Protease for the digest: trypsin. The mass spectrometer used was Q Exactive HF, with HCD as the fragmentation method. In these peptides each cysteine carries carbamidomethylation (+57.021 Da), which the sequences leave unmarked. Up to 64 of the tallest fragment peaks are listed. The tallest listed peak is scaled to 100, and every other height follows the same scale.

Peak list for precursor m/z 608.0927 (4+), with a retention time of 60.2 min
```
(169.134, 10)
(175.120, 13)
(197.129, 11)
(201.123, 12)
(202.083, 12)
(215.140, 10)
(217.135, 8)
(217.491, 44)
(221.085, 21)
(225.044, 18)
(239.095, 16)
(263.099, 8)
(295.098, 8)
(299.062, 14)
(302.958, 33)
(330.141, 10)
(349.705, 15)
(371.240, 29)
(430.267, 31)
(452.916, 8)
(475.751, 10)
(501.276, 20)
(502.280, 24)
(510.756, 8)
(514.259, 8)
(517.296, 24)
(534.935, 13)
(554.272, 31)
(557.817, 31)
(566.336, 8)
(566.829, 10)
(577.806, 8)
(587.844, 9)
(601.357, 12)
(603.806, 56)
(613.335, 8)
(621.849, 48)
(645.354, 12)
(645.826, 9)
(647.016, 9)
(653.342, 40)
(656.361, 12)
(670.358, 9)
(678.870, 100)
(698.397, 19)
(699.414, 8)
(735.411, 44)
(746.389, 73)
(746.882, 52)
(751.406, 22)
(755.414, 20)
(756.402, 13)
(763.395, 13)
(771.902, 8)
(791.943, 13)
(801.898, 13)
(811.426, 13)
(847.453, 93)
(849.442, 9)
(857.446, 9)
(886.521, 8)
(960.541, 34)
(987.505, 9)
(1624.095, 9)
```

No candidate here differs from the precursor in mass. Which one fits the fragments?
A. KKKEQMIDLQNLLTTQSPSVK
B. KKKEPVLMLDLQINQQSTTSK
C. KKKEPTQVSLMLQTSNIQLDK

Final answer: A, KKKEQMIDLQNLLTTQSPSVK.

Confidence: 99%
Interpreted peaks:
678.87 → b11++
847.45 → y8
621.85 → b10++
735.41 → b12++
960.54 → y9
557.82 → b9++
430.27 → y4
517.30 → y5
501.28 → b8++
755.41 → b6-H2O
756.40 → b6-NH3
791.94 → b13++
645.35 → y6
670.36 → b11-NH3++
613.34 → b10-NH3++
886.52 → b7
452.92 → b11+++